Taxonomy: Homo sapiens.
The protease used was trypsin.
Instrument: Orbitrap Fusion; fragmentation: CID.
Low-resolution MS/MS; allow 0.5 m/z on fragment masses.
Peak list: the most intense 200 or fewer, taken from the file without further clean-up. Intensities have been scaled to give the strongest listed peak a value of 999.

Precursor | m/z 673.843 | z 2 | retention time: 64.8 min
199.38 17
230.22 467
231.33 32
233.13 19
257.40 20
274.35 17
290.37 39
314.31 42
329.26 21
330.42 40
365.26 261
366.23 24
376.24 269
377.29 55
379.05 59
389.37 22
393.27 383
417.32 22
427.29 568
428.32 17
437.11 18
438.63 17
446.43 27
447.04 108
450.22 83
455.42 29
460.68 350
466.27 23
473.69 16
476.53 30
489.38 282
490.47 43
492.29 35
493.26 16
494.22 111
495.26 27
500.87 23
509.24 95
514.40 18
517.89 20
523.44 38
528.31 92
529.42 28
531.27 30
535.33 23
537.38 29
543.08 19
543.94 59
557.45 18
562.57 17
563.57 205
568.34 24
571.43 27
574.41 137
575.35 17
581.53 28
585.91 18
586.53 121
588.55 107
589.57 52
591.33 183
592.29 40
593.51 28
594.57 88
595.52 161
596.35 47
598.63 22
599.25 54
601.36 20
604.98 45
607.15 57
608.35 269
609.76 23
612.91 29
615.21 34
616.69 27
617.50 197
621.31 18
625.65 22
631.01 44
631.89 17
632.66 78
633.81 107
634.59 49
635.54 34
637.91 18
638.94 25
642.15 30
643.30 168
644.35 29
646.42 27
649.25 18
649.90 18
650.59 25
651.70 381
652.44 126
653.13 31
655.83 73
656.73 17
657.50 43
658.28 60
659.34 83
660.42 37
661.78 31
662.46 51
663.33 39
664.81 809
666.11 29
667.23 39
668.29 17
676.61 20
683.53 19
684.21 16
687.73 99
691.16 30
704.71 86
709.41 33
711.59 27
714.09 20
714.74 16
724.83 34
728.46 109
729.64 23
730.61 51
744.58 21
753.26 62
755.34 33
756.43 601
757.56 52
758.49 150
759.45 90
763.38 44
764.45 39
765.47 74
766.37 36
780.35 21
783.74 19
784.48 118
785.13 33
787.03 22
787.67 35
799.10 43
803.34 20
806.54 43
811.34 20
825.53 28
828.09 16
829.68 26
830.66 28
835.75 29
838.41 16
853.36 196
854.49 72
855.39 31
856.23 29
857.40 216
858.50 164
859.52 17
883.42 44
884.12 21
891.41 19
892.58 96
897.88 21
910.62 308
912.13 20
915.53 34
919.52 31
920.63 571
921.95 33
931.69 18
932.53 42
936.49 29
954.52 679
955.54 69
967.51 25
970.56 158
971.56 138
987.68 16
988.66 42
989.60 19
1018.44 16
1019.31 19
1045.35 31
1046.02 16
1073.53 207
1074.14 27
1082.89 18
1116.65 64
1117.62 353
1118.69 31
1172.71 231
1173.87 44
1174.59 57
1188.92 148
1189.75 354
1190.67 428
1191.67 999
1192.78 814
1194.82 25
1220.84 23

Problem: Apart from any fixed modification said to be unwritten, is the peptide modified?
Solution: Yes. On the peptide: a TMT 6/10/11-plex tag on the N-terminus and methylthio (MMTS) blocking on C3.

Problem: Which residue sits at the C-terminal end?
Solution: Arginine (R)

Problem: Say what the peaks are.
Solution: precursor-H2O 2+ (664.81), y8 (954.52), b4 (756.43), y7 2+ (427.29), b1 (393.27), b6 (910.62), a1 (365.26), b8 (1172.71), b7 (1073.53), y7 or b5 (853.36), y5 (591.33), b3 (643.30), y5-NH3 (574.41), y4 or b2 (494.22), a4 (728.46), b6-H2O (892.58), y8 isotope (955.54), b4 isotope (757.56), b8 isotope (1173.87), y5 isotope (592.29), y8-H2O (936.49), b3 isotope (644.35), y5-NH3 isotope (575.35)

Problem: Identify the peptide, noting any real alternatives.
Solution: (+229.16)-YTC(+45.99)LPGYVR, 99%

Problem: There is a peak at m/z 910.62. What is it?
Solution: Peak m/z 910.62 -> b6: the first 6 residues (YTCLPG), charge 1+.

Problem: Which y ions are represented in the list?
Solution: y5, y7 and y8.